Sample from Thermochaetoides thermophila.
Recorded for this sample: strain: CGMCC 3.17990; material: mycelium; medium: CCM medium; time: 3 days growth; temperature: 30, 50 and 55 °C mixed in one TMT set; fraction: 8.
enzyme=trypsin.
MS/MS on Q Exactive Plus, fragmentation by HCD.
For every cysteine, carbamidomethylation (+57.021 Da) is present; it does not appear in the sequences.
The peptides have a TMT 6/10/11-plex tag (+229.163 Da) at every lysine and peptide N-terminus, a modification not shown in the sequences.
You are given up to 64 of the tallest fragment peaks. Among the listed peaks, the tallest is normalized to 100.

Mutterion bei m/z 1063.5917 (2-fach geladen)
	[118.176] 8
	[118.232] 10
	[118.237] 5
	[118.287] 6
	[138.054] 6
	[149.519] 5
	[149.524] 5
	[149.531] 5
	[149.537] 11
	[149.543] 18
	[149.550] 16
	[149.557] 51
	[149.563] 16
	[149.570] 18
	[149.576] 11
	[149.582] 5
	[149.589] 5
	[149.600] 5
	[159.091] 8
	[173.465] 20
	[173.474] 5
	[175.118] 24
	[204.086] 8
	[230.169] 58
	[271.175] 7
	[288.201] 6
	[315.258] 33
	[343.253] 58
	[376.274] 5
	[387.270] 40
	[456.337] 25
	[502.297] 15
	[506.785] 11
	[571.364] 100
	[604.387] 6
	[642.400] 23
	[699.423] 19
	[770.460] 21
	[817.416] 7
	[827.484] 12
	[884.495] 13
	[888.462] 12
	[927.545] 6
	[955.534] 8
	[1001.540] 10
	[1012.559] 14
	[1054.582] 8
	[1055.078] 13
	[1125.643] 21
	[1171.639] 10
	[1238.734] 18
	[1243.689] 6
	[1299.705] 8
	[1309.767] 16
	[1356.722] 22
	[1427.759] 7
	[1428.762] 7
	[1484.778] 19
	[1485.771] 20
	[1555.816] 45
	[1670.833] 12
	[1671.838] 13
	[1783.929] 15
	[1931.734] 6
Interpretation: ILDAGAGGAGLLAWEDVLR, 0.99
Modified residues: only the fixed ones; Chemical formula: C93[13C]4H157N24[15N]O28; Calculated mass: 2125.1734 Da; Share of listed intensity explained: 74%; Bonds covered: 17 of 18; Source protein: Uncharacterized protein (CTHT_0001040, G0RYY7); Neutral mass: 2125.169 Da; Stretches of unproven order: W14-E15
Peak annotations:
  159.091 immonium W
  175.118 y1
  230.169 cleaved tag
  271.175 y2-NH3
  288.201 y2
  315.258 a1
  343.253 b1
  387.270 y3
  456.337 b2
  502.297 y4
  571.364 b3
  642.400 b4
  699.423 b5
  770.460 b6
  817.416 y6
  827.484 b7
  884.495 b8
  888.462 y7
  927.545 a9
  955.534 b9
  1001.540 y8
  1012.559 b10
  1054.582 prec-H2O²⁺
  1055.078 prec-NH3²⁺
  1125.643 b11
  1171.639 y10
  1238.734 b12
  1299.705 y12
  1309.767 b13
  1356.722 y13
  1427.759 y14
  1428.762 y14+i
  1484.778 y15
  1485.771 y15+i
  1555.816 y16
  1670.833 y17
  1671.838 y17+i
  1783.929 y18